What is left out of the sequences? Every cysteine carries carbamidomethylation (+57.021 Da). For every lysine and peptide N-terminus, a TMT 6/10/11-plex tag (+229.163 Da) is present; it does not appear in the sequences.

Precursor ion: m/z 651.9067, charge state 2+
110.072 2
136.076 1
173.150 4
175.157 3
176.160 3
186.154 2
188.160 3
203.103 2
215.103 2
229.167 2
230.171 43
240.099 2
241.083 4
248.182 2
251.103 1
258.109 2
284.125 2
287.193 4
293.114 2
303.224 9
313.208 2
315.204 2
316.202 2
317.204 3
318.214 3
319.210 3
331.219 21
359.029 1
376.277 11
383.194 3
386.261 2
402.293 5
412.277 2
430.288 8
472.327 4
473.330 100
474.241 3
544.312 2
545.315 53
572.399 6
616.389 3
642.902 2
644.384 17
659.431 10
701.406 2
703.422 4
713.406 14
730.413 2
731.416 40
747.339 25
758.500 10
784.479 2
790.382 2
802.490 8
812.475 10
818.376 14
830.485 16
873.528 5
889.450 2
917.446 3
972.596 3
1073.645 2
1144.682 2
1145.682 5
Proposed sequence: TVN(+0.98)VSVPK
Certainty: 0.99
Chemical formula: C53[13C]8H105N11[15N]2O17 | Calculated mass: 1301.7960 Da | Bond coverage: 7 of 7 | Protein's organism: Mus musculus | Observed mass: 1301.799 Da
Marked peaks: internal-VN(+0.98) at 215.103, intact tag at 230.171, a1 at 303.224, b1 at 331.219, y1 at 376.277, a2 at 402.293, b2-H2O at 412.277, b2 at 430.288, y2 at 473.330, b3 at 545.315, y3 at 572.399, a4 at 616.389, precursor-H2O²⁺ at 642.902, b4 at 644.384, y4 at 659.431, a5 at 703.422, b5-H2O at 713.406, b5 at 731.416, y5 at 758.500, a6 at 802.490, b6-H2O at 812.475, b6 at 830.485, y6 at 873.528, y7 at 972.596

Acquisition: The origin of the sample is Mus musculus. Conditions of this sample: strain: C57BL/6J; material: pancreatic islets.